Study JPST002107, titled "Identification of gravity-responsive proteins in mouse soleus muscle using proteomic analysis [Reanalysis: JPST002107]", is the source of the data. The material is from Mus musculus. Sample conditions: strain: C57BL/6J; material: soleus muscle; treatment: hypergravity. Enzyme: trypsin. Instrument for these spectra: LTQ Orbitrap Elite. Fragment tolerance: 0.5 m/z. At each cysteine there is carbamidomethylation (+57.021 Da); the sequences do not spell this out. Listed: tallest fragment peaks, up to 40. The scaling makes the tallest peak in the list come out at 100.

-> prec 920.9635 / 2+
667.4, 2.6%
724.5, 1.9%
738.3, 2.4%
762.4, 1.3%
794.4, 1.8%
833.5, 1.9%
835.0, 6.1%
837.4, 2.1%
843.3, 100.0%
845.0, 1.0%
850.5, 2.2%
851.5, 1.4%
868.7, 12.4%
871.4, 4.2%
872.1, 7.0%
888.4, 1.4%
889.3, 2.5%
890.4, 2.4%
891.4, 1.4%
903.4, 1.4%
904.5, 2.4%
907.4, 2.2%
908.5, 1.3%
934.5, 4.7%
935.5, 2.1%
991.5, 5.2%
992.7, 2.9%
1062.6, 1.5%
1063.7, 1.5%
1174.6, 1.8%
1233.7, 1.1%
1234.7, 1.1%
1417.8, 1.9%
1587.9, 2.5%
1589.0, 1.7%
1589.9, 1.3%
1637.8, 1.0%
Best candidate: VGPP(+15.99)GPSGNAGPP(+15.99)GPP(+15.99)GPVGK
Confidence in the match: 0.65
Alternative assignments: other, 0.35
Fragment matches:
| m/z | ion |
|---|---|
| 843.3 | y19^2+ |
| 991.5 | y11 |
| 934.5 | y10 |
| 871.4 | y20^2+ |
| 992.7 | y11 iso1 |
| 667.4 | y7 |
| 889.3 | b11-H2O |
| 1587.9 | y18 |
| 907.4 | b11 |
| 850.5 | b10 |
| 837.4 | y9 |
| 935.5 | y10 iso1 |
| 724.5 | y8 |
| 1174.6 | b14 |
| 1589.0 | y18 iso1 |
| 851.5 | b10 iso1 |
| 762.4 | b9-NH3 |
| 908.5 | b11 iso1 |